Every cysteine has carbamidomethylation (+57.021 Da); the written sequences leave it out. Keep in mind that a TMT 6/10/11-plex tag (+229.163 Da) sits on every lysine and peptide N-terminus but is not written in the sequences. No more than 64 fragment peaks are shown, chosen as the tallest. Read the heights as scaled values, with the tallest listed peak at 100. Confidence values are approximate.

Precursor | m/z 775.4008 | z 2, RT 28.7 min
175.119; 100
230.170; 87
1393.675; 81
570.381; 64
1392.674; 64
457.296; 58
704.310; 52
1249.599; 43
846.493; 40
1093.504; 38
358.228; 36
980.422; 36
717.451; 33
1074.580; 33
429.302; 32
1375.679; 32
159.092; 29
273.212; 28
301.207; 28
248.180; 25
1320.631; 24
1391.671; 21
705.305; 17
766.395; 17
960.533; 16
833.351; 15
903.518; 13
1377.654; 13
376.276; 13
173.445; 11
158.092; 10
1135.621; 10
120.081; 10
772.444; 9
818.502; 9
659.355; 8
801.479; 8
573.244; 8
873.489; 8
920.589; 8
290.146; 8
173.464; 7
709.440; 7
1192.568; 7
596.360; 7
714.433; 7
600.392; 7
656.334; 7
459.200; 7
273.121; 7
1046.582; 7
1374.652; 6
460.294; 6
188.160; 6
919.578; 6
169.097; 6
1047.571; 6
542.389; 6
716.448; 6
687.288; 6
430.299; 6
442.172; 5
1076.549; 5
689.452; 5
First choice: AGVLFEGGNWDR (very high)
Elemental formula: C67[13C]4H105N18[15N]O20; Monoisotopic mass: 1548.7888 Da; Bonds covered: 11 of 11; Neutral mass: 1548.787 Da; Order not fixed by the main ion series: none
Assignments: 175.119 is y1, 290.146 is y2, 704.310 is y6, 833.351 is y7, 980.422 is y8, 1093.504 is y9, 1192.568 is y10, 1249.599 is y11, 301.207 is b1, 358.228 is b2, 457.296 is b3, 570.381 is b4, 717.451 is b5, 846.493 is b6, 903.518 is b7, 960.533 is b8, 1074.580 is b9, 1375.679 is b11, 158.092 is y1-NH3, 273.121 is y2-NH3, 459.200 is y3-NH3, 573.244 is y4-NH3, 687.288 is y6-NH3, 273.212 is a1, 429.302 is a3, 542.389 is a4, 689.452 is a5, 818.502 is a6, 1046.582 is a9, 766.395 is parent-H2O++, 120.081 is immonium F, 159.092 is immonium W, 230.170 is tag ion

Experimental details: Sample from Arabidopsis thaliana. Experimental condition: material: seedling. Proteins were cut into peptides with trypsin. The instrument in this experiment was Q Exactive; ions were fragmented by HCD.